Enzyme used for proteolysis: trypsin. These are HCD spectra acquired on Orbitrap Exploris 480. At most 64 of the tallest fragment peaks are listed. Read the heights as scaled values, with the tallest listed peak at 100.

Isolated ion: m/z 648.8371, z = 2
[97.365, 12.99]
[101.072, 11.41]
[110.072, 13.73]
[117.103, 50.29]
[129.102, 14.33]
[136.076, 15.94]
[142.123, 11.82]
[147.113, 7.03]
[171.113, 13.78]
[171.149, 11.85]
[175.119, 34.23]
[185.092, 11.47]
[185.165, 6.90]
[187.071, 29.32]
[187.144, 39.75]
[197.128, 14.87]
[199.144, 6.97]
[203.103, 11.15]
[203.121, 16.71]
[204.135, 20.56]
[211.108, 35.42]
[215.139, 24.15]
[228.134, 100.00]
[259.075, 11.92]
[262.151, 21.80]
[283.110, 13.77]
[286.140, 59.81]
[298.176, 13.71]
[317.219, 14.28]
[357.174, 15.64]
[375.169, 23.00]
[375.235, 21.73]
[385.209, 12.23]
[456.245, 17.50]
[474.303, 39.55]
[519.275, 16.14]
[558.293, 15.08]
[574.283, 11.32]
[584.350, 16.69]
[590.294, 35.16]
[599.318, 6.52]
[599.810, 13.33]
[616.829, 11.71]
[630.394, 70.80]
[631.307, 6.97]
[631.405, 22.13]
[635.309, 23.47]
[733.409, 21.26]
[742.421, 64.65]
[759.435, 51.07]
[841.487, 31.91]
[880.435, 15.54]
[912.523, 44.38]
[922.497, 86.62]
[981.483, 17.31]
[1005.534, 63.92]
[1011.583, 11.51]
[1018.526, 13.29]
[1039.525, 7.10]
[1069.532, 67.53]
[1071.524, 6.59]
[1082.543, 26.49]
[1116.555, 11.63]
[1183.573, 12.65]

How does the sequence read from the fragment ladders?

The 2+ precursor ion, m/z 648.8371, has neutral mass 1295.660 Da.

Here is the y series, read from the C-terminus and starting from water plus a proton (19.018):
y1 147.113: +128.095 = K
y2 204.135: +57.022 = G
y3 317.219: +113.084 = L/I
y5 519.275: +202.056 = a gap (could be D + S, in either order)
y7 733.409: +214.134 = a gap (could be L/I + T, in either order)
y8 880.435: +147.026 = M(+15.99)
y9 981.483: +101.048 = T
y10 1082.543: +101.060 = T
y11 1183.573: +101.030 = T
From the last y ion to the intact peptide (MH+): 113.09 = L/I

Partial sequence: LTTTM[+15.9949]<214.134><202.056>LGK. Leu and Ile weigh the same, so both are written L.

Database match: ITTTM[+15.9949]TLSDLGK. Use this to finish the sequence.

214.134 = TL (calculated 214.132)
202.056 = SD (calculated 202.059)
Peptide mass: 1295.664 Da (calculated).

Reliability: near certain, 99%
Ion assignments: 129.102 [y1-18] | 147.113 [y1] | 187.144 [a2] | 197.128 [b2-18] | 204.135 [y2] | 215.139 [b2] | 298.176 [b3-18] | 317.219 [y3] | 519.275 [y5] | 733.409 [y7] | 880.435 [y8] | 981.483 [y9] | 1082.543 [y10] | 1183.573 [y11]
Probably mixed in: VQM[+15.9949]YEGVVISR, 2+, precursor 648.84. Ions: 175.119 [y1] | 228.134 [b2] | 262.151 [y2] | 375.169 [b3] | 375.235 [y3] | 474.303 [y4] | 630.394 [y6] | 759.435 [y7] | 922.497 [y8] | 1069.532 [y9]